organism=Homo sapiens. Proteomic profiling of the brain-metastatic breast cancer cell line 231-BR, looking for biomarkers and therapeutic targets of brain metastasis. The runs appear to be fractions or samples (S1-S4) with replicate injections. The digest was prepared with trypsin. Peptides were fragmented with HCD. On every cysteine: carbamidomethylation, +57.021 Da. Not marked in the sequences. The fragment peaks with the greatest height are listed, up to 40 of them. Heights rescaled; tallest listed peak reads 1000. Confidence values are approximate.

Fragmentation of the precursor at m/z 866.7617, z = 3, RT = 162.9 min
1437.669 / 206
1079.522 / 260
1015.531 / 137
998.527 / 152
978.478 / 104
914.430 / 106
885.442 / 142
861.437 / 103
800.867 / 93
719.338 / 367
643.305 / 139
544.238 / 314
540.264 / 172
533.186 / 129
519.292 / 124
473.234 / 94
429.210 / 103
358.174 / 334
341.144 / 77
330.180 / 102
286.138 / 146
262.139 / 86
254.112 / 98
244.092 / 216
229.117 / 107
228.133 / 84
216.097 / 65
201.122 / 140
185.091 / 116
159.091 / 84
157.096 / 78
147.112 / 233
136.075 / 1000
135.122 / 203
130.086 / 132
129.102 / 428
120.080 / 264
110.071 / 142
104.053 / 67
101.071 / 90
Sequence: [-17.0265]-QFVADVKNLYPSSSPYTRNWDK (firm)
Elemental formula: C119H172N30O36
Mass error: +3.2 ppm
Explained intensity: 78%
Bond coverage: 11 of 21
Organism: Homo sapiens
Neutral mass: 2597.263 Da
Matched peaks:
- 101.071: imm. Q
- 120.080: imm. F
- 129.102: y1-H2O
- 130.086: y1-NH3
- 136.075: imm. Y
- 147.112: y1
- 157.096: internal PS-CO
- 159.091: imm. W
- 185.091: internal PS
- 216.097: y3-NH3 2+
- 228.133: internal NL
- 262.139: y2
- 286.138: internal VAD
- 330.180: a3
- 358.174: b3
- 429.210: b4
- 519.292: internal KNLY
- 540.264: y8 2+
- 544.238: b5
- 643.305: b6
- 719.338: y12 2+
- 800.867: y13 2+
- 885.442: b8
- 914.430: y15 2+
- 978.478: y16 2+
- 998.527: b9
- 1079.522: y8
- 1437.669: y12